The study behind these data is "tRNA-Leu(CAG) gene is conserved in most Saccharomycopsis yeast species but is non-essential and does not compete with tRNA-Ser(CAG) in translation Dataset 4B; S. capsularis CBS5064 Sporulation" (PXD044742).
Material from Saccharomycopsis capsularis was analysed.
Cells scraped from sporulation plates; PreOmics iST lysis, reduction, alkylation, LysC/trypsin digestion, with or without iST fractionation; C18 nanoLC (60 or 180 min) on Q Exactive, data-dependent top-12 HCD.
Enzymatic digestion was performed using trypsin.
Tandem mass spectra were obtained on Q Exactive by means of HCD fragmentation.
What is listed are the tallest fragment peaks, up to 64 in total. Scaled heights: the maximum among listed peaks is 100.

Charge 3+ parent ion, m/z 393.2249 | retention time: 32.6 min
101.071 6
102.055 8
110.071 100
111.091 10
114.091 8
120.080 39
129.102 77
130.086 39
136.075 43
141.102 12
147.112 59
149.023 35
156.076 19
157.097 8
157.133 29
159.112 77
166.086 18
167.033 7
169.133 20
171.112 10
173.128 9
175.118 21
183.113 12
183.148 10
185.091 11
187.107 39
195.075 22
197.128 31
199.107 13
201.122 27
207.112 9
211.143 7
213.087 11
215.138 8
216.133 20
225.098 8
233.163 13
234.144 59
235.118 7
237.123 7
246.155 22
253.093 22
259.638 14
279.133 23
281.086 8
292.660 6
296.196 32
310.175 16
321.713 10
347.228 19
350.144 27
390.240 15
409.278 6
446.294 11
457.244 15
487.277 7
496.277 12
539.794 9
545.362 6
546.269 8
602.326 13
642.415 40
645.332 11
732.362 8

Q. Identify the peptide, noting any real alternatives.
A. VSPDHPVVISK 99%

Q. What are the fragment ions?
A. {"H immonium": 110.07, "y1-H2O": 129.10, "y1-NH3": 130.09, "y1": 147.11, "int. SP-CO": 157.10, "a2": 159.11, "int. PV-CO": 169.13, "int. IS-CO": 173.13, "int. IS-H2O": 183.11, "int. SP": 185.09, "b2": 187.11, "int. PV": 197.13, "int. IS": 201.12, "int. PD": 213.09, "y4-NH3++": 215.14, "y2-H2O": 216.13, "int. DH-CO": 225.10, "y2": 234.14, "int. HP": 235.12, "int. DH": 253.09, "int. PVV": 296.20, "y6++": 321.71, "y3": 347.23, "int. PDH": 350.14, "y7++": 390.24, "int. PVVI": 409.28, "y4": 446.29, "y9-H2O++": 487.28, "y9++": 496.28, "y10++": 539.79, "y5": 545.36, "y6": 642.42, "int. PDHPVV": 645.33, "b7": 732.36}

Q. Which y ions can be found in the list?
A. y1, y2, y3, y4, y5, y6, y7, y9 and y10.

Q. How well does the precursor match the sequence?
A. Referenced to the computed m/z of 393.2240, the error is +2.2 ppm.

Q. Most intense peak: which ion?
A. The peak at m/z 110.071 is H immonium: the immonium ion of histidine.

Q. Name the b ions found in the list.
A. b2 and b7.